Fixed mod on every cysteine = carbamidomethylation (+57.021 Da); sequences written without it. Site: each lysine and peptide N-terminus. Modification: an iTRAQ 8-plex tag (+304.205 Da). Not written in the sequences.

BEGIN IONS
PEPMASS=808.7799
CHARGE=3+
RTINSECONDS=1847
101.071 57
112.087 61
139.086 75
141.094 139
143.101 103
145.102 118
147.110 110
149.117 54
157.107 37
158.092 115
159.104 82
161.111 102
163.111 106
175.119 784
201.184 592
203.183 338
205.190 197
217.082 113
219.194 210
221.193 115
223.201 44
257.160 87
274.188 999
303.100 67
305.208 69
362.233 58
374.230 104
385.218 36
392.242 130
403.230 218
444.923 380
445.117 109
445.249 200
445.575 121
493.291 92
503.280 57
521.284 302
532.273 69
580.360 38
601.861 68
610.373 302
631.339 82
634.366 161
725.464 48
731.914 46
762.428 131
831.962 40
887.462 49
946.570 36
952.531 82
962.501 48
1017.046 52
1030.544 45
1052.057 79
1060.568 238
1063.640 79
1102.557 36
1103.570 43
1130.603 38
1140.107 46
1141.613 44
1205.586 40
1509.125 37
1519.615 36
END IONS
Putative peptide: SEIQAEQDRKVEEVR
Est. probability: 99%
Not ruled out: -
Calculated monoisotopic mass: 2423.3230 Da; Matched intensity: 50%; Stretches of unproven order: A5-E6, Q7-D8
What each peak is:
  175.12 y1
  274.19 y2
  403.23 y3
  532.27 y4
  631.34 y5
  1063.64 y6
  610.37 y7++
  731.91 y9++
  831.96 y11++
  952.53 y13++
  1017.05 y14++
  392.24 b1
  521.28 b2
  634.37 b3
  762.43 b4
  962.50 b6
  1205.59 b8
  157.11 y1-H2O
  158.09 y1-NH3
  257.16 y2-NH3
  385.22 y3-H2O
  601.86 y7-NH3++
  887.46 y12-NH3++
  503.28 b2-H2O
  493.29 a2
  101.07 Q immonium
  112.09 R-NH3 immonium
  305.21 whole tag

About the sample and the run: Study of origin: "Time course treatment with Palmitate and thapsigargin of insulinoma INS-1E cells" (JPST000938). Source organism: Rattus rattus. Sample conditions: material: INS-1E insulinoma cells; strain: INS-1E. Protease used: trypsin. Acquisition details: instrument LTQ Orbitrap Velos, fragmentation HCD.